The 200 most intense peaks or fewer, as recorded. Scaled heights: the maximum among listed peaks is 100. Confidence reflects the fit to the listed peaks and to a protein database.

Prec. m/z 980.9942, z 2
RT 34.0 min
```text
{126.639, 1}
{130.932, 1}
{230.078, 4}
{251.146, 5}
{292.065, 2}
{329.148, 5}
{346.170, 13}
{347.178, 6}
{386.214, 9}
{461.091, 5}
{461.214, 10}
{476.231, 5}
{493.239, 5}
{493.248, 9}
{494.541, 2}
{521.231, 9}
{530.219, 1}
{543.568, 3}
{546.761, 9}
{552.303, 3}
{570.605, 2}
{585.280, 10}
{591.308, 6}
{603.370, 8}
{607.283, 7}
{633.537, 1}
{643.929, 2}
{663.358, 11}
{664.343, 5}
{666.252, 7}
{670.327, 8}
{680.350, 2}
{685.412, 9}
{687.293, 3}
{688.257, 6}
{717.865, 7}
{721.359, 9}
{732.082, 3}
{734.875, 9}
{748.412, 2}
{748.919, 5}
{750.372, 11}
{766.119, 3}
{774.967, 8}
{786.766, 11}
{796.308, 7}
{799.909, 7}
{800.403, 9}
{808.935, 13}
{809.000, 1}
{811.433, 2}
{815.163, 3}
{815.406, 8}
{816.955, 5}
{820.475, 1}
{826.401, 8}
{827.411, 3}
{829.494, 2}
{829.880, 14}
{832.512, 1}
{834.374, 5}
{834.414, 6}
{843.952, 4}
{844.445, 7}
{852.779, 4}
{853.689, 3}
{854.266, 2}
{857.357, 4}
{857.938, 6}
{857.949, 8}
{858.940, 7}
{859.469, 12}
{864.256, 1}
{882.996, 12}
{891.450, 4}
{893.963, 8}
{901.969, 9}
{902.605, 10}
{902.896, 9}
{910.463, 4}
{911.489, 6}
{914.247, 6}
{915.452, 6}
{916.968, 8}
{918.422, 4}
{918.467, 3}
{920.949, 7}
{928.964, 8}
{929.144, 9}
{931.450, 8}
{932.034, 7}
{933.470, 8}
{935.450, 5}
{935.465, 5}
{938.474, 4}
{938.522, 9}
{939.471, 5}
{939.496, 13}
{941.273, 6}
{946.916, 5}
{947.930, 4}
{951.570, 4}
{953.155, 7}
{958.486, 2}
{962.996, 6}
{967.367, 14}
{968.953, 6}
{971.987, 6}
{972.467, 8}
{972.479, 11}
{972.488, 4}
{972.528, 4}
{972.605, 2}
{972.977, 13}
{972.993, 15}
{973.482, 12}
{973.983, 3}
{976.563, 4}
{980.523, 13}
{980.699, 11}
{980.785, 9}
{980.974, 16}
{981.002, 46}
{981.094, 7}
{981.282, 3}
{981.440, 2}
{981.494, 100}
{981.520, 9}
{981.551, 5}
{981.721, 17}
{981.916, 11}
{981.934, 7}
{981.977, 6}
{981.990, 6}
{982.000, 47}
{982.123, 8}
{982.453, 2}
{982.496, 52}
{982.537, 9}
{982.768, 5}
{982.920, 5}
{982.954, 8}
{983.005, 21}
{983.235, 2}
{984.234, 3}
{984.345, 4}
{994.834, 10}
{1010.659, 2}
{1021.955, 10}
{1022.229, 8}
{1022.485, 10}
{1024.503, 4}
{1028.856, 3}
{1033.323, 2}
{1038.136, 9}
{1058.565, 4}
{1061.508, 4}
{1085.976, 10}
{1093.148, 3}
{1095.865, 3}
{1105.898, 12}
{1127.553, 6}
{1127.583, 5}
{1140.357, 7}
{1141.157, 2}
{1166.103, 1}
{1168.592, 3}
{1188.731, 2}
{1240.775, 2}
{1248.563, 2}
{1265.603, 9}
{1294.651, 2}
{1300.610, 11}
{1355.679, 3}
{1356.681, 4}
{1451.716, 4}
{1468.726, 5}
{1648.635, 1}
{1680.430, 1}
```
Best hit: RPDSELQLSTGNGLFVNN (prob. 90%)
Chemical formula: C83H133N25O30; Theoretical neutral mass: 1959.9650 Da; Mass error: +4.5 ppm; Explained intensity: 12%; Bond coverage: 9 of 17; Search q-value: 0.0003; Order not fixed by the main ion series: R1-Q7, G11-N12
Interpreted peaks:
- 230.078: y2-17
- 329.148: y3-17
- 346.170: y3
- 493.239: y4
- 663.358: y6
- 734.875: b14(2+)
- 799.909: b15-17(2+)
- 826.401: b7
- 827.411: b7 iso1
- 834.414: y8
- 857.938: b16(2+)
- 911.489: a8
- 918.422: y9-17
- 935.465: y9
- 939.496: b8
- 971.987: parent-18(2+)
- 972.479: parent-17(2+)
- 972.488: parent-18(2+) iso1
- 1022.485: y10
- 1127.583: b10
- 1355.679: b13
- 1356.681: b13 iso1
- 1451.716: b14-17
- 1468.726: b14

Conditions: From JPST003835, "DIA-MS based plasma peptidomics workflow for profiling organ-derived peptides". The analysed material came from Mus musculus. Sample conditions: material: liver; extract: endogenous peptide extract. The workflow contained no protease digestion step. Recorded on timsTOF HT.